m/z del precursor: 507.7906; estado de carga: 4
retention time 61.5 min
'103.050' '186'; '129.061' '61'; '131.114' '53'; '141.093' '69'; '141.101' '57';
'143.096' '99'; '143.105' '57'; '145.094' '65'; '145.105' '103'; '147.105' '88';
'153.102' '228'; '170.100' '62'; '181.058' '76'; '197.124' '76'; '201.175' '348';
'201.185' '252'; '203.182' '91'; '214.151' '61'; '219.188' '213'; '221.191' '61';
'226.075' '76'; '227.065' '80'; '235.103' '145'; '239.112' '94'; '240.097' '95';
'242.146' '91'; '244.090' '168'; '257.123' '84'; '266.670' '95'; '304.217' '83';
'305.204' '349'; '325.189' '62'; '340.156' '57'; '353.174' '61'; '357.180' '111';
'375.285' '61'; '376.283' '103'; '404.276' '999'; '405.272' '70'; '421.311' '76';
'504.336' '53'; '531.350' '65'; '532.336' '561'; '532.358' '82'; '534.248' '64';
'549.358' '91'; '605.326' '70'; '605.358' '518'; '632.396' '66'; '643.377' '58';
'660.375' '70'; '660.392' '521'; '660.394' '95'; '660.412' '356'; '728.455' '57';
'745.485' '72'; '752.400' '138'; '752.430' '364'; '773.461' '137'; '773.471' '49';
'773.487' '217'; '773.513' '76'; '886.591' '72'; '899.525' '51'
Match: [+304.2054]-VQQLLQDFFN[-17.0265]GK[+304.2054]
Confidence: uncertain, 40%
Assignments: 376.28 -> a1; 404.28 -> b1; 504.34 -> a2; 532.34 -> b2; 605.36 -> y3; 632.40 -> a3; 643.38 -> b3-NH3; 660.39 -> b3; 745.49 -> a4; 752.43 -> y4; 773.49 -> b4

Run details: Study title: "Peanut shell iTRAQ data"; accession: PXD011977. The biological source of the sample is Arachis hypogaea. Sample conditions: run type: fraction series; material: shell; extract: high-pH reversed-phase peptide fraction; itraq channels: mixed treatment conditions. The enzyme used for digestion was trypsin. Note that the instrument was TripleTOF 5600.